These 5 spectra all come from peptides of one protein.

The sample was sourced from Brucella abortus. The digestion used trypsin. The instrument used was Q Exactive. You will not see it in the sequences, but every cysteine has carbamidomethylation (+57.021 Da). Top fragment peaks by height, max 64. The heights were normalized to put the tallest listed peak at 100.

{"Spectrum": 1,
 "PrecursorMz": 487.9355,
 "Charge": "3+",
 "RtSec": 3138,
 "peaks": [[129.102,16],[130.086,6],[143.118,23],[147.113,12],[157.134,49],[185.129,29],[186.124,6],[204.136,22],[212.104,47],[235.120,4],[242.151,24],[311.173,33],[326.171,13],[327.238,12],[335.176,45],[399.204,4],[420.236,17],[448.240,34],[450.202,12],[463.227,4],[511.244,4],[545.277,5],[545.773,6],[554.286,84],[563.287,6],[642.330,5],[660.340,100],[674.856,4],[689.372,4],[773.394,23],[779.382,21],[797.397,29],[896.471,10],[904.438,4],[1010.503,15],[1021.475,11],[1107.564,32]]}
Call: IAGLPNVHPLDMGK - high
Explained peaks:
* 660.34 = y6
* 554.29 = y10++
* 157.13 = a2
* 212.10 = internal PN
* 335.18 = y3
* 311.17 = internal PNV
* 1107.56 = y10
* 185.13 = b2
* 797.40 = y7
* 242.15 = b3
* 204.14 = y2
* 779.38 = y7-H2O
* 129.10 = y1-H2O
* 1010.50 = y9
* 326.17 = internal PLD
* 147.11 = y1
* 450.20 = y4
* 896.47 = y8
* 130.09 = y1-NH3
* 563.29 = y5
* 545.77 = y10-NH3++
* 186.12 = y2-H2O
* 545.28 = y5-H2O
* 642.33 = y6-H2O
* 674.86 = y13++
* 399.20 = y7++
* 235.12 = internal HP

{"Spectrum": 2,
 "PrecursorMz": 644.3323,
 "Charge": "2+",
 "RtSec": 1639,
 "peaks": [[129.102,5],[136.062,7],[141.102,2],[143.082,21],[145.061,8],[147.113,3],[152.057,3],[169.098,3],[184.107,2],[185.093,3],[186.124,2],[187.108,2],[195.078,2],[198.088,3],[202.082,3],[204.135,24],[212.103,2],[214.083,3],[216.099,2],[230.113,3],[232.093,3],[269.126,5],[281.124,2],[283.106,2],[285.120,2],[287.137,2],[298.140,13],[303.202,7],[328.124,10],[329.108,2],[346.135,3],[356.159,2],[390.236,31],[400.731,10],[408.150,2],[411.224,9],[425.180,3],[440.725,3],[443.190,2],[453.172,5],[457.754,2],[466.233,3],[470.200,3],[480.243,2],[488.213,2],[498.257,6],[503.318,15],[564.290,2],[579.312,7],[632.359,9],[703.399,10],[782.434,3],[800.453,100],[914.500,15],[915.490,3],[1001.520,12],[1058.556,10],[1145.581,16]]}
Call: AASGSNPAEISVGK - high
Explained peaks:
* 800.45 = y8
* 390.24 = y4
* 204.14 = y2
* 143.08 = b2
* 1145.58 = y12
* 503.32 = y5
* 914.50 = y9
* 298.14 = internal PAE
* 1001.52 = y10
* 703.40 = y7
* 400.73 = y8++
* 1058.56 = y11
* 632.36 = y6
* 411.22 = internal PAEI
* 145.06 = internal SG
* 303.20 = y3
* 498.26 = internal PAEIS
* 269.13 = b4-H2O
* 129.10 = y1-H2O
* 470.20 = b6-H2O
* 230.11 = b3
* 214.08 = internal SGS-H2O
* 232.09 = internal SGS
* 202.08 = internal SN
* 169.10 = internal PA
* 346.14 = internal SGSN
* 147.11 = y1
* 782.43 = y8-H2O
* 198.09 = internal ASG-H2O
* 488.21 = b6
* 186.12 = y2-H2O
* 457.75 = y9++
* 356.16 = b5-H2O
* 187.11 = y2-NH3
* 564.29 = y12-H2O++
* 216.10 = internal ASG
* 212.10 = b3-H2O
* 287.14 = b4
* 141.10 = internal PA-CO

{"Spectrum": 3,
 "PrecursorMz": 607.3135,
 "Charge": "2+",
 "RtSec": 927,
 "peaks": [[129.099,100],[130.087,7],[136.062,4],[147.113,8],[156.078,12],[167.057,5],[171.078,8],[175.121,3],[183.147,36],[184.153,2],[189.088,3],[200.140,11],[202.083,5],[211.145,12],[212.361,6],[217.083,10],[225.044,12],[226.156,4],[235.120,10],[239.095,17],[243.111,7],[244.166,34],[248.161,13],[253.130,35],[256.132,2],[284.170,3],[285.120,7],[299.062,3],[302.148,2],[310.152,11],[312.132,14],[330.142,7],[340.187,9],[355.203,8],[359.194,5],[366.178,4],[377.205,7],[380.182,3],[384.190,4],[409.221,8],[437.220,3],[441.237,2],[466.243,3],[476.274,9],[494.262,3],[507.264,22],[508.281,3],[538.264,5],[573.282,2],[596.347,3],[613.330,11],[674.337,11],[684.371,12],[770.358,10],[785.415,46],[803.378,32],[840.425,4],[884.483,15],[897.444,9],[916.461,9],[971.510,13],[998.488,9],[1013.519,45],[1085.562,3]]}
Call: GANSVTAHVETK - high
Explained peaks:
* 785.42 = y7
* 884.48 = y8
* 312.13 = b4-H2O
* 248.16 = y2
* 971.51 = y9
* 684.37 = y6
* 310.15 = internal TAH
* 613.33 = y5
* 476.27 = y4
* 147.11 = y1
* 409.22 = internal VTAH
* 330.14 = b4
* 243.11 = b3
* 377.21 = y3
* 130.09 = y1-NH3
* 359.19 = y3-H2O
* 366.18 = internal HVE
* 1085.56 = y10
* 302.15 = a4

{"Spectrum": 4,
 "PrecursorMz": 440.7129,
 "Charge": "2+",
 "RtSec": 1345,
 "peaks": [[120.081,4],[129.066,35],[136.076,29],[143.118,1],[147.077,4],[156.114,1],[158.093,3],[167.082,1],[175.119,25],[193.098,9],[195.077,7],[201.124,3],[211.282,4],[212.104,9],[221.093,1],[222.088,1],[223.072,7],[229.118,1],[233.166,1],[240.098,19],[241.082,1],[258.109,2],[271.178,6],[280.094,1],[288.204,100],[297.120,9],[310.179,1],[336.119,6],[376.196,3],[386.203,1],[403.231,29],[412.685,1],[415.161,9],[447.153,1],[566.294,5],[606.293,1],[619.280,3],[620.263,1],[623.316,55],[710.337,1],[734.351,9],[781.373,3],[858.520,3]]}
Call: EQGYDIR - high
Explained peaks:
* 288.20 = y2
* 623.32 = y5
* 136.08 = imm Y
* 403.23 = y3
* 175.12 = y1
* 240.10 = b2-H2O
* 734.35 = y6-NH3
* 193.10 = internal GY-CO
* 297.12 = b3-H2O
* 336.12 = internal GYD
* 271.18 = y2-NH3
* 566.29 = y4
* 158.09 = y1-NH3
* 201.12 = internal DI-CO
* 258.11 = b2
* 221.09 = internal GY
* 241.08 = b2-NH3
* 606.29 = y5-NH3
* 229.12 = internal DI
* 386.20 = y3-NH3

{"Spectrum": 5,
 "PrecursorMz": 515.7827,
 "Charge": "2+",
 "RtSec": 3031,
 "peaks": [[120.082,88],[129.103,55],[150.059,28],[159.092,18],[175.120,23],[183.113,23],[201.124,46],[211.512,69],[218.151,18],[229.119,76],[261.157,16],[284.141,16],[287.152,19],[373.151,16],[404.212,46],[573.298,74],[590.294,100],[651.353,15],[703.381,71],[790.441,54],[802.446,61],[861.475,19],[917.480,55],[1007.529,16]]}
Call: IDVIWGEAK - high
Explained peaks:
* 590.29 = y5
* 229.12 = b2
* 703.38 = y6
* 802.45 = y7
* 917.48 = y8
* 129.10 = y1-H2O
* 201.12 = a2
* 404.21 = y4
* 218.15 = y2
* 159.09 = imm W
* 373.15 = internal WGE

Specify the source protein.
Dihydrolipoyl dehydrogenase (lpdA-1, Q57D13).

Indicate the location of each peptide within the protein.
IDVIWGEAK (108-116), AASGSNPAEISVGK (120-133), GANSVTAHVETK (264-275), IAGLPNVHPLDMGK (354-367), EQGYDIR (390-396).

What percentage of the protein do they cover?
They cover 56 of 487 residues (11%).